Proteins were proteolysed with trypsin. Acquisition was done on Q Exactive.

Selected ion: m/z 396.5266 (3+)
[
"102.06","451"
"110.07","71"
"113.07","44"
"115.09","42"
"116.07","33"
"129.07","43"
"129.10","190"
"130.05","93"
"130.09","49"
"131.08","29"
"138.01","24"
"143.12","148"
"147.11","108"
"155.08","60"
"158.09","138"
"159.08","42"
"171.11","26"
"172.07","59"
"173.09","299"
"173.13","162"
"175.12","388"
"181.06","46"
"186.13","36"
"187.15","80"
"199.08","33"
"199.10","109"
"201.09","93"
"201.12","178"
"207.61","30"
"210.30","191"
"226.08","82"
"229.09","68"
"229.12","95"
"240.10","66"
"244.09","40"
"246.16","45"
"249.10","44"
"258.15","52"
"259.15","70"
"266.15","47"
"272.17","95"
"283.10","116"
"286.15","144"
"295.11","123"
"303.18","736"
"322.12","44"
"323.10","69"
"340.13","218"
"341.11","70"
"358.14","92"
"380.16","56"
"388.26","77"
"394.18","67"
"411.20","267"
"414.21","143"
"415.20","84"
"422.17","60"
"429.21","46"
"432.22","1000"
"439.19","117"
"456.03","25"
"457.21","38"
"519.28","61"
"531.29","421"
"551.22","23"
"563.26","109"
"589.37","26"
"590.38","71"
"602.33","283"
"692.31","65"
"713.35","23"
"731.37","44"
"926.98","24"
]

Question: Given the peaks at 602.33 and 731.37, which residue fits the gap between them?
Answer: Observed 129.04, residue mass 129.04, matched to glutamate (E).

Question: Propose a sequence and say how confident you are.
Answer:
1) ENGGVEAVEQR (almost certain)

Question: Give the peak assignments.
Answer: a1 (102.06), AV-28 internal (143.12), y1-17 (158.09), AV internal (171.11), NG internal (172.07), EA-28 internal (173.09), y1 (175.12), EA internal (201.09), VE-28 internal (201.12), y3-18^2 (207.61), b2-18 (226.08), NGG internal (229.09), VE internal (229.12), b2 (244.09), y4^2 (266.15), b3-18 (283.10), y2-17 (286.15), y2 (303.18), b4-18 (340.13), b4-17 (341.11), b4 (358.14), y3-18 (414.21), y3-17 (415.20), a5 (429.21), y3 (432.22), b5-18 (439.19), b5 (457.21), y4 (531.29), y5 (602.33), y6 (731.37)

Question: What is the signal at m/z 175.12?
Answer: m/z 175.12 is assigned as y1, that is, the last residue (R), charge 1+.